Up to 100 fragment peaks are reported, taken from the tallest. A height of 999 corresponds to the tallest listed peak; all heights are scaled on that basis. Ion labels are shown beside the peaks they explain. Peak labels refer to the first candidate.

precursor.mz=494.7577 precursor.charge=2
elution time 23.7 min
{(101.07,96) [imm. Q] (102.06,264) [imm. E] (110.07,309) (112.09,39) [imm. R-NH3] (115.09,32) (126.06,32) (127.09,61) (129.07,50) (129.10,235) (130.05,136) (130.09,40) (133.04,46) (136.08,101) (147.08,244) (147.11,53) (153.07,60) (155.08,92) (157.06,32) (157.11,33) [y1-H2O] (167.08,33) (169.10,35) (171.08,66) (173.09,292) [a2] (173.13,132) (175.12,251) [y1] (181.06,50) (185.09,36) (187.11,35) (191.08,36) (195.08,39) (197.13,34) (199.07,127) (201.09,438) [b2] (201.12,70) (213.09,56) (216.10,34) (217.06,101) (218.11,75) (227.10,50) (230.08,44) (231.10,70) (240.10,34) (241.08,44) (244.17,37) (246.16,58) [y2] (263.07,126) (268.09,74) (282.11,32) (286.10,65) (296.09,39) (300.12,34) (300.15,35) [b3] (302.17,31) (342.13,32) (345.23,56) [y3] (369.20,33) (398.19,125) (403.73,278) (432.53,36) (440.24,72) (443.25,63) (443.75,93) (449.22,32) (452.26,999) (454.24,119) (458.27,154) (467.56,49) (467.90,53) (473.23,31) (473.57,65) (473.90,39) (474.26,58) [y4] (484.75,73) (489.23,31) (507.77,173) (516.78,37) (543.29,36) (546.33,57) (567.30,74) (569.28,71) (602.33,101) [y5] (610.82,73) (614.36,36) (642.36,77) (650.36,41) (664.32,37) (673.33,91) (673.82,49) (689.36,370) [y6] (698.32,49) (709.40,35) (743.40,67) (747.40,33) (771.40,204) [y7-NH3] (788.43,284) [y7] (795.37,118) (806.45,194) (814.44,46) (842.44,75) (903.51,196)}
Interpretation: AEVSQEVAR, probability 0.99
Modifications: none
Share of listed intensity explained: 26%
Residues the ladder does not order: A1-E2

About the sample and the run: enzyme=trypsin. Fragmentation: HCD; instrument: Q Exactive.